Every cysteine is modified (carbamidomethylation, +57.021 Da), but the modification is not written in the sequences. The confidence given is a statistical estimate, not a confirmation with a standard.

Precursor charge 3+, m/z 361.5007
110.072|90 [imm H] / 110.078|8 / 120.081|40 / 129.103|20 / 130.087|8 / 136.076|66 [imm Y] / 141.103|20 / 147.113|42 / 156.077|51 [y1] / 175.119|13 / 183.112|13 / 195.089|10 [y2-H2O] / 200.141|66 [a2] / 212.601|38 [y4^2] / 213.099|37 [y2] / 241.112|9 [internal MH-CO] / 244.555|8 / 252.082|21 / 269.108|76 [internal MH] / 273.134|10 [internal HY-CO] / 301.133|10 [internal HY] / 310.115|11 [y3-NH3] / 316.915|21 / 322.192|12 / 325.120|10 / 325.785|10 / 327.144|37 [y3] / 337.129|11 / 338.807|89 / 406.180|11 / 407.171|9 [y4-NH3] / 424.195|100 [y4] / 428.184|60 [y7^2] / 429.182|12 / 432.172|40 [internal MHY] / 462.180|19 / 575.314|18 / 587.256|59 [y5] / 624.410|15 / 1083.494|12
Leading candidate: NIMHYPNGH
Confidence: almost certain, 99%
Other contenders: none in contention
Formula: C47H67N15O13S
Mass error: +3.6 ppm
Intensity explained: 64%
From protein: Nuclear receptor subfamily 1 group D member 2 (NR1D2, Q14995)
Location: 326-334
Neutral mass: 1081.480 Da
Residues the ladder does not order: N1-I2, M3-H4

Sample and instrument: The sample was obtained from Homo sapiens. The technique used to fragment the peptides was HCD.